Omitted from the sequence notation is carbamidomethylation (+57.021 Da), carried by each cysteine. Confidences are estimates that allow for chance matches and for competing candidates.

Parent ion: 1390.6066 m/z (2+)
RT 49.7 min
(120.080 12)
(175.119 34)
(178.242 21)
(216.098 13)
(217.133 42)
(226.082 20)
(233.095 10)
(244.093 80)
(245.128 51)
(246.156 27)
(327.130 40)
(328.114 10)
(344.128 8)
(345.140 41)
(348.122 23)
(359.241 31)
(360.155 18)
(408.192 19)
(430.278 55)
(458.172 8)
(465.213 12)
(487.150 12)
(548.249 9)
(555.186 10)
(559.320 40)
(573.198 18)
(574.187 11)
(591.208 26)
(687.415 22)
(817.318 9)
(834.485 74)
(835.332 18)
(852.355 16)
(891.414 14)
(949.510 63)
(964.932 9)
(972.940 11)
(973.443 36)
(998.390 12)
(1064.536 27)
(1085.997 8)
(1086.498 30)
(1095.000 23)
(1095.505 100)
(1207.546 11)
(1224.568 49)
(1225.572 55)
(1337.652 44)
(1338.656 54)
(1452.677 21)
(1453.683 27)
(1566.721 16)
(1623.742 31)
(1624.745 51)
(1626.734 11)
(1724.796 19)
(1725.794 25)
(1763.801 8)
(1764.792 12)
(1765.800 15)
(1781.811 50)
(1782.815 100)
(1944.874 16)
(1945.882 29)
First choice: NETMDPFYGTGNDICDDFKEALAR with an M+1 precursor
ID confidence: fairly high, 90%
Other possibilities: none close
Mods: only the fixed ones | Backbone bonds with an ion: 20 of 23 | Measured neutral mass: 2779.199 Da (M+1 peak)
Fragment annotation:
(120.080 12) <imm(F)>
(175.119 34) <y1>
(178.242 21) <unassigned>
(216.098 13) <a2>
(217.133 42) <int. PF-CO>
(226.082 20) <b2-H2O>
(233.095 10) <int. TM>
(244.093 80) <b2>
(245.128 51) <int. PF>
(246.156 27) <y2>
(327.130 40) <b3-H2O>
(328.114 10) <b3-NH3>
(344.128 8) <int. MDP>
(345.140 41) <b3>
(348.122 23) <int. TMD>
(359.241 31) <y3>
(360.155 18) <int. DPF>
(408.192 19) <int. PFY>
(430.278 55) <y4>
(458.172 8) <b4-H2O>
(465.213 12) <int. PFYG>
(487.150 12) <unassigned>
(548.249 9) <unassigned>
(555.186 10) <unassigned>
(559.320 40) <y5>
(573.198 18) <b5-H2O>
(574.187 11) <b5-NH3>
(591.208 26) <b5>
(687.415 22) <y6>
(817.318 9) <b7-H2O>
(834.485 74) <y7>
(835.332 18) <b7>
(852.355 16) <unassigned>
(891.414 14) <y16++>
(949.510 63) <y8>
(964.932 9) <unassigned>
(972.940 11) <y17++>
(973.443 36) <y17++ iso1>
(998.390 12) <b8>
(1064.536 27) <y9>
(1085.997 8) <y19-H2O++>
(1086.498 30) <y19-NH3++>
(1095.000 23) <y19++>
(1095.505 100) <y19++ iso1>
(1207.546 11) <y10-NH3>
(1224.568 49) <y10>
(1225.572 55) <y10 iso1>
(1337.652 44) <y11>
(1338.656 54) <y11 iso1>
(1452.677 21) <y12>
(1453.683 27) <y12 iso1>
(1566.721 16) <y13>
(1623.742 31) <y14>
(1624.745 51) <y14 iso1>
(1626.734 11) <unassigned>
(1724.796 19) <y15>
(1725.794 25) <y15 iso1>
(1763.801 8) <y16-H2O>
(1764.792 12) <y16-NH3>
(1765.800 15) <y16-NH3 iso1>
(1781.811 50) <y16>
(1782.815 100) <y16 iso1>
(1944.874 16) <y17>
(1945.882 29) <y17 iso1>

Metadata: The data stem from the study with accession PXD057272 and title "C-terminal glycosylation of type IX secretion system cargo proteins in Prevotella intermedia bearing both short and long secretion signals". The sample comes from Prevotella intermedia ATCC 25611 = DSM 20706. The sample: strain: ATCC 25611; medium: brain-heart infusion and tryptic soy broth with hemin, vitamin K and cysteine; time: 24 h growth. Enzyme: trypsin. Tandem mass spectra were obtained on Orbitrap Fusion Lumos.